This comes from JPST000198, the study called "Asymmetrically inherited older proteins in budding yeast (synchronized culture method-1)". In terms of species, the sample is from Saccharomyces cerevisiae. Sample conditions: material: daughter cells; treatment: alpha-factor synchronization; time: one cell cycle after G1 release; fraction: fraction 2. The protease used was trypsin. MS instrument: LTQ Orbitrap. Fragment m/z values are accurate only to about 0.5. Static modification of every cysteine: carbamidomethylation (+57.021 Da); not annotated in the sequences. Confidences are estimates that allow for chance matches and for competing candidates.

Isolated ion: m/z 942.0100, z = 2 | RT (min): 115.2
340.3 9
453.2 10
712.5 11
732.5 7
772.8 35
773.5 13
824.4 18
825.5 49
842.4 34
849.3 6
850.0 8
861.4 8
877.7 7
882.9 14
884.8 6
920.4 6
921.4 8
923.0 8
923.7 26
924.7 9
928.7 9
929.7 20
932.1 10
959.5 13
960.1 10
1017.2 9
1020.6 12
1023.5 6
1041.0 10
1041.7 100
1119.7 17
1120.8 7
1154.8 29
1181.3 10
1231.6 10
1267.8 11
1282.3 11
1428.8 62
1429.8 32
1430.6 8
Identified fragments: {"732.5": "y7", "1041.7": "y10", "1154.8": "y11", "1267.8": "y12", "842.4": "b8", "1023.5": "y10-H2O", "712.5": "b7-NH3", "824.4": "b8-H2O", "825.5": "b8-NH3", "921.4": "b9-H2O"}
Possible sequences:
1) GNSDLELLPIVADAINTK | 0.60